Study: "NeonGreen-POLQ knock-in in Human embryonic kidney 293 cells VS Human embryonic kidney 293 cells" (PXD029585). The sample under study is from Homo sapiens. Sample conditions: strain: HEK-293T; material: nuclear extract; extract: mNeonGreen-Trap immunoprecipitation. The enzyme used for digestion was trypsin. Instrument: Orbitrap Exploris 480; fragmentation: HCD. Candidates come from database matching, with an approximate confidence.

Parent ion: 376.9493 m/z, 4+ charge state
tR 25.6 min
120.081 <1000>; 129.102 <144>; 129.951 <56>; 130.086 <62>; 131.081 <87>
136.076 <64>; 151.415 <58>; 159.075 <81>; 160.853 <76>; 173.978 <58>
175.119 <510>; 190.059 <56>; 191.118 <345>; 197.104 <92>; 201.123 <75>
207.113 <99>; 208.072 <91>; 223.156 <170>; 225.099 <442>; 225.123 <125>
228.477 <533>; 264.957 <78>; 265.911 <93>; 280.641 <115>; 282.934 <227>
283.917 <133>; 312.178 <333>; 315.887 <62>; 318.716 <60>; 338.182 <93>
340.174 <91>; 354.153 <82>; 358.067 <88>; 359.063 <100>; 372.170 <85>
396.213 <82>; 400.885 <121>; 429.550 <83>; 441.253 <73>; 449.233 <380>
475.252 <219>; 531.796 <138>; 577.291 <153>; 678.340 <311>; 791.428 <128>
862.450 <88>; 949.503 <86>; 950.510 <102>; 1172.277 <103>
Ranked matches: {"AFSHISALTQHHR": "99%"}
Modified residues: none | Calculated mass: 1503.7695 Da | Mass error: -0.9 ppm | Matched intensity: 63% | Bond coverage: 9 of 12 | Protein: Zinc finger protein 883 (ZNF883, P0CG24) | Position in protein: 133-145 | Residues whose order the peaks leave open: A1-H4
Ions assigned: imm. F 120.081, internal-SA-CO 131.081, internal-SA 159.075, y1 175.119, a2 191.118, internal-SH-CO 197.104, internal-IS 201.123, internal-SH 225.099, y3++ 225.123, y4-NH3++ 280.641, y2 312.178, internal-SHI 338.182, y6++ 396.213, y3 449.233, y8++ 475.252, y9++ 531.796, y4 577.291, y5 678.340, y6 791.428, y7 862.450, y8 949.503, y8 isotope 950.510